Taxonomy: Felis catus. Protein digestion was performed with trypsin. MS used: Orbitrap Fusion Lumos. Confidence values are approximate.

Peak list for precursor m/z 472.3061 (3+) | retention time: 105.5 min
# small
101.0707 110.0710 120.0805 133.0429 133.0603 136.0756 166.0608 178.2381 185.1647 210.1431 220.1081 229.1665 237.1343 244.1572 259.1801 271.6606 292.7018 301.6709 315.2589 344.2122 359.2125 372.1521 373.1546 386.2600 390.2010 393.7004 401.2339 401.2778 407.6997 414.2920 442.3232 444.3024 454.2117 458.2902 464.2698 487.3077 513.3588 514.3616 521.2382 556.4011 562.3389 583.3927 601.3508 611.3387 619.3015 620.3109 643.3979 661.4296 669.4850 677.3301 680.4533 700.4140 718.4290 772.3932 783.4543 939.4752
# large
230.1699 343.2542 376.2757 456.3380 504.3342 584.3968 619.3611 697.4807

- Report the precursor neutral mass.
  Subtract 1.00728 from the m/z and multiply the result by 3: 1413.896 Da.

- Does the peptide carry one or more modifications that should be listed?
  Yes, namely a TMT 6/10/11-plex tag on the N-terminus and a TMT 6/10/11-plex tag on K8.

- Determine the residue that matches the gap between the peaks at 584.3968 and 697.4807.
  Observed 113.0839, residue mass 113.0841, matched to leucine or isoleucine (L/I).

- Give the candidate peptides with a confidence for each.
  1. (+229.16)-IIQIVDQK(+229.16) (confidence 0.99)

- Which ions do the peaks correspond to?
    584.3968 b3
  619.3611 y3
  376.2757 y1
  456.3380 b2
  697.4807 b4
  230.1699 intact tag
  504.3342 y2
  343.2542 b1
  487.3077 y2-NH3
  669.4850 a4
  315.2589 a1
  718.4290 y4
  101.0707 Imm-Q
  556.4011 a3
  244.1572 y2-NH3^2+
  601.3508 y3-H2O
  301.6709 y3-NH3^2+
  700.4140 y4-H2O
  680.4533 b4-NH3

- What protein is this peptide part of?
  Acid ceramidase (ASAH1, A0ABI7WUS1), residues 127 to 134.

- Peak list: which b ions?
  b1, b2, b3 and b4.

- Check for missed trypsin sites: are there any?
  Count: 0.